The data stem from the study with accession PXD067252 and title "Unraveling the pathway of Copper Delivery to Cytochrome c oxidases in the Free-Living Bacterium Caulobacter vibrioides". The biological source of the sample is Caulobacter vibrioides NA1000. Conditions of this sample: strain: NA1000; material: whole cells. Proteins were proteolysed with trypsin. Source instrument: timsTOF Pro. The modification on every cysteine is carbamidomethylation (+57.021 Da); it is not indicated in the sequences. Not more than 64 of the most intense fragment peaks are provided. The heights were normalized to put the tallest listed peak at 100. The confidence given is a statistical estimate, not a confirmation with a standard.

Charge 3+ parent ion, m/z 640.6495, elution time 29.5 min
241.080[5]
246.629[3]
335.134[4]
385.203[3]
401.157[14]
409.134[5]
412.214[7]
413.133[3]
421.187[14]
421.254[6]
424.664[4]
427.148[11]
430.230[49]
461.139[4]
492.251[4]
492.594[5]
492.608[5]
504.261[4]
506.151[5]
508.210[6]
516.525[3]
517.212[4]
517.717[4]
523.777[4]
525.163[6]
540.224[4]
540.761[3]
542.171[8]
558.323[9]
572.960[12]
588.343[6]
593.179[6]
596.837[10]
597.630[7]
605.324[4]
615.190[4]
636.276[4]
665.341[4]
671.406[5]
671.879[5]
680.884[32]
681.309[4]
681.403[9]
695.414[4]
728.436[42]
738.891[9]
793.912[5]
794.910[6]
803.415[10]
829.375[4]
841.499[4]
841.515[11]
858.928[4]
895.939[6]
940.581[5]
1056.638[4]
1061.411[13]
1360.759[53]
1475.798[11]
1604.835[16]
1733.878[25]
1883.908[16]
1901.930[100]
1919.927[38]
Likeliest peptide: EGEEDPAHDVLGLKPGEK
Estimated confidence: confident, 99%
Molecular formula: C82H130N22O31; Calculated mass: 1918.9272 Da; Precursor mass error: -0.3 ppm; Matched intensity: 55%; Bonds covered: 12 of 17; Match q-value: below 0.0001; Protein: DnaJ domain protein (CCNA_03105, A0A0H3CDY5); Position in protein: 21-38
Labelled peaks: 1360.76: y13 | 430.23: y4 | 728.44: y7 | 1919.93: precursor | 680.88: y13++ | 1733.88: y16 | 1604.84: y15 | 421.19: int DPAH | 1061.41: b10-H2O | 1475.80: y14 | 427.15: b4-H2O | 841.52: y8 | 596.84: y11++ | 558.32: y5 | 542.17: b5-H2O | 412.21: y4-H2O | 895.94: y17++ | 421.25: y8++ | 793.91: y15-H2O++ | 671.41: y6 | 940.58: y9 | 671.88: y13-H2O++ | 858.93: y16-NH3++ | 540.22: b10++